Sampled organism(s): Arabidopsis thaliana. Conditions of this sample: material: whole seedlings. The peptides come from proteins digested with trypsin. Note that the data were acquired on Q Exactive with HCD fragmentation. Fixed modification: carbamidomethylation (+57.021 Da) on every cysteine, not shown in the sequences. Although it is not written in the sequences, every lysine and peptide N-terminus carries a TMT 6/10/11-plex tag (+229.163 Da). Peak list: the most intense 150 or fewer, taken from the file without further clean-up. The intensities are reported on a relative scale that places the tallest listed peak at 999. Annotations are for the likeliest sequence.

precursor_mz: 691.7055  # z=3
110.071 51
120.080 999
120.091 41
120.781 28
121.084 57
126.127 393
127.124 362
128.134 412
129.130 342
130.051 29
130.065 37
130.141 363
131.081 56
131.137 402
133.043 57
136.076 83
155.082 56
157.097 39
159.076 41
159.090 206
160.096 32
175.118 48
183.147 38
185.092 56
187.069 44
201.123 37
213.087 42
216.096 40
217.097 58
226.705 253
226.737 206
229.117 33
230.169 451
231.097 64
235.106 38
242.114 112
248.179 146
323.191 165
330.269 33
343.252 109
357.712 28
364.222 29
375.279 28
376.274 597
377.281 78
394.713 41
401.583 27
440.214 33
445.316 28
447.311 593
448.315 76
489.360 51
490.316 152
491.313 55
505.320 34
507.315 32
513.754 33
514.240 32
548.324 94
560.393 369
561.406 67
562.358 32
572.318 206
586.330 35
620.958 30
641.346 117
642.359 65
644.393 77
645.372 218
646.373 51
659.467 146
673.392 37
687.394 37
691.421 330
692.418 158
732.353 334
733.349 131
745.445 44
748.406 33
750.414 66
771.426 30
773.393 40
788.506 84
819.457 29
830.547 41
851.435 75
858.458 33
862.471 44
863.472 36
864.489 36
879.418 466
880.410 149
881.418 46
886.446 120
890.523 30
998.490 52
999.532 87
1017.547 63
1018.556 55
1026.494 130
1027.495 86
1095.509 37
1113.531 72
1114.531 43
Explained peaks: 376.274 (y1) | 447.311 (y2) | 560.393 (y3) | 659.467 (y4) | 788.506 (y5) | 572.318 (b3) | 732.353 (b4) | 879.418 (b5) | 1026.494 (b6) | 1113.531 (b7) | 1095.509 (b7-H2O) | 851.435 (a5) | 998.490 (a6) | 131.081 (int. SA-CO) | 159.076 (int. SA) | 201.123 (int. LD-CO) | 213.087 (int. TE-H2O) | 217.097 (int. FS-H2O) | 229.117 (int. LD) | 231.097 (int. TE) | 235.106 (int. FS) | 120.080 (immonium F) | 133.043 (immonium C(cam)) | 230.169 (intact tag) | 126.127 (reporter ion) | 127.124 (reporter ion) | 128.134 (reporter ion) | 129.130 (reporter ion) | 130.141 (reporter ion) | 131.137 (reporter ion) | 121.084 (immonium F isotope) | 377.281 (y1 isotope) | 448.315 (y2 isotope) | 561.406 (y3 isotope) | 733.349 (b4 isotope) | 880.410 (b5 isotope) | 881.418 (b5 2nd isotope) | 1027.495 (b6 isotope) | 1114.531 (b7 isotope)
Match: NLDCFFSATEVLAK
How sure: near certain, 99%
Formula: C88[13C]8H151N19[15N]2O27S
Theoretical neutral mass: 2072.1018 Da
Backbone bonds with an ion: 10 of 13
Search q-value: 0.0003
Observed mass: 2072.095 Da
Residues whose order the peaks leave open: N1-D3, A8-T9